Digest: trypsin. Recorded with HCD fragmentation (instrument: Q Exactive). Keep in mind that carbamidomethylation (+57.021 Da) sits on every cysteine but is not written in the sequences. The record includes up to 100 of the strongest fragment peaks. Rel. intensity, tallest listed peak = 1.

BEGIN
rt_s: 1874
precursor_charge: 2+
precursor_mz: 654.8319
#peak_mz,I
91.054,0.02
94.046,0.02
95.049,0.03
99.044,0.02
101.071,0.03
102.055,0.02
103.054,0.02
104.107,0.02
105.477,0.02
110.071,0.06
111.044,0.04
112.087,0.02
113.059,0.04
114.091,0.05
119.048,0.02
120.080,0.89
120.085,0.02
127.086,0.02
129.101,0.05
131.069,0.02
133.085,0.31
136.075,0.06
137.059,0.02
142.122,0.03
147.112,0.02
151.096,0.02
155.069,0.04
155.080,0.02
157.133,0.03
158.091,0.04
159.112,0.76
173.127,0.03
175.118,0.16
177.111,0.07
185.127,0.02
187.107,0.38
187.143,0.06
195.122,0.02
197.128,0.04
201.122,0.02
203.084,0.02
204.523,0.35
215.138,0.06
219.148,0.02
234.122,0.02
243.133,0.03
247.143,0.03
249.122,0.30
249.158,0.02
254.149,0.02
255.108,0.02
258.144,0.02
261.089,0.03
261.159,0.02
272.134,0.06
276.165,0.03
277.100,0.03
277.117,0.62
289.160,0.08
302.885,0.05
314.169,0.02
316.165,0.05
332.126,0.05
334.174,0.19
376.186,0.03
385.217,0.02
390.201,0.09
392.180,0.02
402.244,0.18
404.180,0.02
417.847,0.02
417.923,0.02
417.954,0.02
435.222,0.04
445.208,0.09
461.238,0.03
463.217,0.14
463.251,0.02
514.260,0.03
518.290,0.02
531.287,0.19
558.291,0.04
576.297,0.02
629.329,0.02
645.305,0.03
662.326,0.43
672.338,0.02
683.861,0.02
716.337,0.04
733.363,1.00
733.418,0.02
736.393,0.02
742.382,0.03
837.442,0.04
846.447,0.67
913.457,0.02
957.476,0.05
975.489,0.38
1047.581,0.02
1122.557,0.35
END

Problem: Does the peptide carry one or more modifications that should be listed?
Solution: No.

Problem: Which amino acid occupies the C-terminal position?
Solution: R (arginine).

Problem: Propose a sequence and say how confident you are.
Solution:
  SVFEIAMELNR (99%)

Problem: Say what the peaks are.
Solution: 733.363 [y6], 120.080 [immonium F], 159.112 [a2], 846.447 [y7], 277.117 [internal FE], 662.326 [y5], 975.489 [y8], 187.107 [b2], 1122.557 [y9], 249.122 [internal FE-28], 531.287 [y4], 334.174 [b3], 402.244 [y3], 175.118 [y1], 463.217 [b4], 390.201 [internal FEI], 445.208 [b4-18], 289.160 [y2], 272.134 [y2-17], 215.138 [internal EI-28], 957.476 [y8-18], 316.165 [b3-18], 332.126 [internal AME], 435.222 [a4], 558.291 [b5-18], 158.091 [y1-17], 716.337 [y6-17], 376.186 [internal VFE], 157.133 [internal IA-28], 645.305 [y5-17], 261.089 [internal ME], 461.238 [internal FEIA], 514.260 [y4-17], 243.133 [internal EI], 247.143 [internal VF], 185.127 [internal IA], 314.169 [internal EIA], 102.055 [immonium E], 203.084 [internal AM], 385.217 [y3-17], 112.087 [immonium R-17], 219.148 [internal VF-28], 576.297 [b5], 629.329 [b6-18]

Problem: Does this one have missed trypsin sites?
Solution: Zero.